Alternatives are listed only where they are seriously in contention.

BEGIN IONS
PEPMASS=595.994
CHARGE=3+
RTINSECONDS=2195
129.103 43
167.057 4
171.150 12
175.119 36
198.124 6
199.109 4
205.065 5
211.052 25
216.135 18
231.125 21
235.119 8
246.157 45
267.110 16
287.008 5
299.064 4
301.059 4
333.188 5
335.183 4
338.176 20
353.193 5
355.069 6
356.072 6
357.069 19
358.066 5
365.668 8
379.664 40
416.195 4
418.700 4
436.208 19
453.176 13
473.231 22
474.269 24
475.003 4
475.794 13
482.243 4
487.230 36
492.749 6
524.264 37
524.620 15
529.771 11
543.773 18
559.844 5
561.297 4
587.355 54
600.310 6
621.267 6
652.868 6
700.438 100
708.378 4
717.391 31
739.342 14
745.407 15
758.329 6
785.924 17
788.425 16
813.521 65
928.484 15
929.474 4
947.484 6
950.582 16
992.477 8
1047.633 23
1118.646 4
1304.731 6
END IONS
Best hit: SKHEADAPHLLIVEAR
Assignment confidence: confident
Backbone bonds with an ion: 12 of 15; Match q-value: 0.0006; Protein match: 6,7-dimethyl-8-ribityllumazine synthase 1 (ribH1, Q57DY1); Location: 6-21; Protein's organism: Brucella abortus; Measured neutral mass: 1784.960 Da
Ion assignments:
  175.119 y1
  246.157 y2
  474.269 y4
  587.355 y5
  700.438 y6
  813.521 y7
  950.582 y8
  475.794 y8^2
  1047.633 y9
  559.844 y10^2
  1304.731 y12
  652.868 y12^2
  717.391 y13^2
  785.924 y14^2
  216.135 b2
  353.193 b3
  482.243 b4
  739.342 b7
  418.700 b8^2
  487.230 b9^2
  543.773 b10^2
  600.310 b11^2
  708.378 y13-18^2
  198.124 b2-18
  199.109 b2-17
  335.183 b3-18
  235.119 internal PH
  267.110 internal HE
  453.176 internal HEAD

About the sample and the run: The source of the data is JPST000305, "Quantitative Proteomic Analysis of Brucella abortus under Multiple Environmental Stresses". Sample organism: Brucella abortus. Recorded for this sample: strain: 104-M; material: cells. Digestion enzyme: trypsin. Mass spectrometer: Q Exactive.